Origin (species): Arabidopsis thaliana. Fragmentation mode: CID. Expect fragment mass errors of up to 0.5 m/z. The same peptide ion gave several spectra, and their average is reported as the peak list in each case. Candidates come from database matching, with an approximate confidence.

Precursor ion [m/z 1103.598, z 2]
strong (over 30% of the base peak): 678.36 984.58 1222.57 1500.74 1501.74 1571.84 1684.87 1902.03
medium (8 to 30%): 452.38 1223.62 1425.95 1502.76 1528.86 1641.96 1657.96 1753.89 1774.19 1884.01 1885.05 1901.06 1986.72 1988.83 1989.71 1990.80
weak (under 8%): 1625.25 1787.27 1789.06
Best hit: [iTRAQ8plex]-MEITNVTEYDAIAK[iTRAQ8plex]
Confidence: very likely
Calculated mass: 2205.1812 Da | Explained intensity: 55% | Bond coverage: 6 of 13 | Order not shown by the fragments: M1-E2, T4-E8, Y9-D10, A13-K14
Peaks accounted for: b(3)+ 678.36, y(6)+ 984.58, b(8)+ 1222.57, b(8)+ isotope 1223.62, b(10)+ 1500.74, b(10)+ isotope 1501.74, y(11)+ 1528.86, b(11)+ 1571.84, y(12)+ 1641.96, b(12)+ 1684.87, y(13)-NH3+ 1753.89